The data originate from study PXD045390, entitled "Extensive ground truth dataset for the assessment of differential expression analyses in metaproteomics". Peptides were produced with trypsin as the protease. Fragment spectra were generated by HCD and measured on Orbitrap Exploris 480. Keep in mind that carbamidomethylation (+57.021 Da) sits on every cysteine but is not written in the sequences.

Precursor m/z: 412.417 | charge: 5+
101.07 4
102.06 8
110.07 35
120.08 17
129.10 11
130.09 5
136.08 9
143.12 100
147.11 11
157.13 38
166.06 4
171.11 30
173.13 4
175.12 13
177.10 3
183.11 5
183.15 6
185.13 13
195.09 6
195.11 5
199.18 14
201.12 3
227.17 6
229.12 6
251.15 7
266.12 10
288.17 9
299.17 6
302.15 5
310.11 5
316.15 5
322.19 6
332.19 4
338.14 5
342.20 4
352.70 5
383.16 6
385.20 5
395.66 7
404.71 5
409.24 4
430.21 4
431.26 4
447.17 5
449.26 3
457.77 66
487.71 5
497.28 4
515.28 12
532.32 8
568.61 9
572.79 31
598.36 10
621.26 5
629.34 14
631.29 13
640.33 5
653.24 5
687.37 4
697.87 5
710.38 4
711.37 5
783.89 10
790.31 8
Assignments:
Imm-E 102.06
Imm-H 110.07
a2 143.12
internal AL-CO 157.13
b2 171.11
y1 175.12
internal AL 185.13
internal HG 195.09
internal LD-CO 201.12
internal LD 229.12
internal LH 251.15
y4²⁺ 288.17
internal HGD 310.11
internal ALH 322.19
y5²⁺ 352.70
y6²⁺ 409.24
internal HGDH 447.17
y7²⁺ 457.77
y8²⁺ 515.28
y14³⁺ 568.61
y9²⁺ 572.79
y10²⁺ 629.34
y13²⁺ 783.89
Plausible peptides:
1. AVALHGDHLDDPLEIMRR | 99%
Modified residues: none; Chemical formula: C88H144N28O27S; Monoisotopic mass: 2057.0476 Da; Share of listed intensity explained: 63%; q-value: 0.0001; Observed mass: 2057.049 Da; Order taken from the database: A1-V2, A3-L4, G6-H8, I15-R17